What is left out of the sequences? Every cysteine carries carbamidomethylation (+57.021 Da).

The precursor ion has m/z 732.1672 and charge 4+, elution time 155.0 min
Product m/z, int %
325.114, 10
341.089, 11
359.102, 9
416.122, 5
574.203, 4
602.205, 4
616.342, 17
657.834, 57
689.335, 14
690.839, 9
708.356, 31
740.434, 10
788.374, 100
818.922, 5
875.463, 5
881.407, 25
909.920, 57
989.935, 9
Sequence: STRLPGKPLLLIAGKPMVQHVWEQAR
Posterior probability: 0.60
Observed mass: 2924.640 Da
Identified fragments:
689.335 y5
690.839 y11(2+)
740.434 b7
818.922 y14(2+)
875.463 y15(2+)

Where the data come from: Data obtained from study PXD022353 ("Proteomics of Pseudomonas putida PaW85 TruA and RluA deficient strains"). The sample was taken from Pseudomonas putida KT2440. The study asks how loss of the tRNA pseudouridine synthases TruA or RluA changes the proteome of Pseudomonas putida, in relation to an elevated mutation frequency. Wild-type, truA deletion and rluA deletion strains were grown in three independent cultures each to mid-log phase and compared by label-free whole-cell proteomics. The sample: strain: PaW85 (KT2440 isogenic); material: whole cells; genotype: wild type; medium: M9 glucose + casamino acids; time: mid-log phase. Protein digestion was performed with trypsin. Note that the instrument was LTQ Orbitrap XL.